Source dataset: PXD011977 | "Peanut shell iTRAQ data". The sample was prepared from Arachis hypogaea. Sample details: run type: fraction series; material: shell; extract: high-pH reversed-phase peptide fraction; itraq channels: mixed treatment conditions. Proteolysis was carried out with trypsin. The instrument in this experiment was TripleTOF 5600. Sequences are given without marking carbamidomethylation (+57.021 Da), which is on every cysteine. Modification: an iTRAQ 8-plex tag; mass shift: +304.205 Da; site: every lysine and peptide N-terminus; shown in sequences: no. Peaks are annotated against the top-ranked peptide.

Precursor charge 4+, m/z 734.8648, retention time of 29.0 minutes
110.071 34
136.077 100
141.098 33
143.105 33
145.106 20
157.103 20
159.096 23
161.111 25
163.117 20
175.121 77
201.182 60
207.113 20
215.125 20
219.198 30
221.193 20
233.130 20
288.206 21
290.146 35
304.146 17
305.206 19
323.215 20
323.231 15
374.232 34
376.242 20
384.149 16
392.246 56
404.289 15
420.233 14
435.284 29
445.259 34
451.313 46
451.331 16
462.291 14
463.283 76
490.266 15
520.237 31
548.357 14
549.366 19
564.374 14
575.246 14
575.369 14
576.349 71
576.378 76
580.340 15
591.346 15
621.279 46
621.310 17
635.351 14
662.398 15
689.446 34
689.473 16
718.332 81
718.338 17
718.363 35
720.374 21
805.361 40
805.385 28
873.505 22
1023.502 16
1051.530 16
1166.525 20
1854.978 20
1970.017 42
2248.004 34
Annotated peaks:
175.121 y1 +R
290.146 y2 +D
520.237 y4 +TE
621.279 y5 +T
718.338 y6 +P
805.361 y7 +S
1023.502 y17++
2248.004 y19 +N[Deamidated]S
392.246 b1 +S
463.283 b2 +A
689.446 b4 +LL
1854.978 b14
873.505 b6-H2O
435.284 a2
575.246 int(PYAEN)
136.077 Imm-Y
Sequences that fit:
#1 SALLN[Deamidated]SFISRPYAENYSPTTEDR | 25%
#2 SALLNSFISR[Deamidated]PYAENYSPTTEDR | 10%
#3 SALLNSFISRPYAENYSPTTEDR isolated at M+1 | 5%